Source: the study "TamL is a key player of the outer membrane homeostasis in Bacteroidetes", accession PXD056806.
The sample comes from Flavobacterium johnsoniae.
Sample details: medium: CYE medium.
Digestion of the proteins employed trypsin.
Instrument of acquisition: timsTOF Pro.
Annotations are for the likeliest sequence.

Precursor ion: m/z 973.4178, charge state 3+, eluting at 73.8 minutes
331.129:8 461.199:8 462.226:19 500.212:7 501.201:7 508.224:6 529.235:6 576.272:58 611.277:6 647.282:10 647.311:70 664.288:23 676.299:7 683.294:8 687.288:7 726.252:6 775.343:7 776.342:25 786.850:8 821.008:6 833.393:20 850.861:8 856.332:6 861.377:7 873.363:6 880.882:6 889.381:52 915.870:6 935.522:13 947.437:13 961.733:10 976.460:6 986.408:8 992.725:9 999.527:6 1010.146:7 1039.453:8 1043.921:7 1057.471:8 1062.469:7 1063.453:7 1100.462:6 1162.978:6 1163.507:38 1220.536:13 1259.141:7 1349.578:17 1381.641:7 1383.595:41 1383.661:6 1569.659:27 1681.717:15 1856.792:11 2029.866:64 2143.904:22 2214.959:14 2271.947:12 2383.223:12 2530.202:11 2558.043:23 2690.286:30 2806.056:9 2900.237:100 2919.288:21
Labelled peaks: 462.226 [y4]; 576.272 [y5 +N]; 647.311 [y6 +A]; 833.393 [y7 +W]; 947.437 [y8 +N]; 1062.469 [y9 +D]; 1163.507 [y10 +T]; 1383.595 [y12 +GY]; 1569.659 [y13 +W]; 2029.866 [y17]; 2143.904 [y18 +N]; 2214.959 [y19 +A]; 775.343 [b8]; 889.381 [b9 +N]; 1057.471 [b11 +PA]; 1220.536 [b12 +Y]; 1349.578 [b13 +E]; 1856.792 [b17]; 2271.947 [b20 +DNW]; 2558.043 [b23 +ANT]; 683.294 [y12-H2O^2]; 776.342 [y13-H2O^2]; 1063.453 [y18-H2O^2]; 500.212 [b6-H2O]; 501.201 [b6-NH3]; 1039.453 [b11-H2O]; 508.224 [internal WGYT]; 647.282 [internal PAYEW]
Shortlist:
- SGTGTNWANPAYEWGYTDNWANTDAR - confident
Mods: none
Molecular formula: C128H172N36O44
Calculated mass: 2917.2328 Da
Precursor mass error: -0.4 ppm
Bonds covered: 15 of 25
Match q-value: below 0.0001
Protein's organism: Flavobacterium johnsoniae
Observed mass: 2917.232 Da
Residues whose order the peaks leave open: S1-W7, P10-A11, G15-Y16, D24-R26